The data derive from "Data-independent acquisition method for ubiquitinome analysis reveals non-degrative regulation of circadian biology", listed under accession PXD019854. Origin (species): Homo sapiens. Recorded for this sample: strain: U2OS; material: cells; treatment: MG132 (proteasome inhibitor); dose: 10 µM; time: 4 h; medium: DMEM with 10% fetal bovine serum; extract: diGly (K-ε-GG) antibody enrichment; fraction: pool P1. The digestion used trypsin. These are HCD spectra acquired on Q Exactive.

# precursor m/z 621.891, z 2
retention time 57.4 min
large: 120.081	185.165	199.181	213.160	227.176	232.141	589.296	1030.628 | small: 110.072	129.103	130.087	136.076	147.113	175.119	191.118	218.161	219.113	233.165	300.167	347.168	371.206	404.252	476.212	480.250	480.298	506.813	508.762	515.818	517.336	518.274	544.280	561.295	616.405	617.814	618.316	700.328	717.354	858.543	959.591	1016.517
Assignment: VIATK[GG]VLGTVK
Confidence: 50%
Alternatives: VLATK[GG]VLGTVK (confidence 50%)
What each peak is for the leading candidate: 129.103 is y1-H2O; 130.087 is y1-NH3; 147.113 is y1; 185.165 is a2; 213.160 is b2; 404.252 is y4; 480.298 is y8++; 506.813 is y9-H2O++; 515.818 is y9++; 517.336 is y5; 616.405 is y6; 858.543 is y7; 959.591 is y8; 1030.628 is y9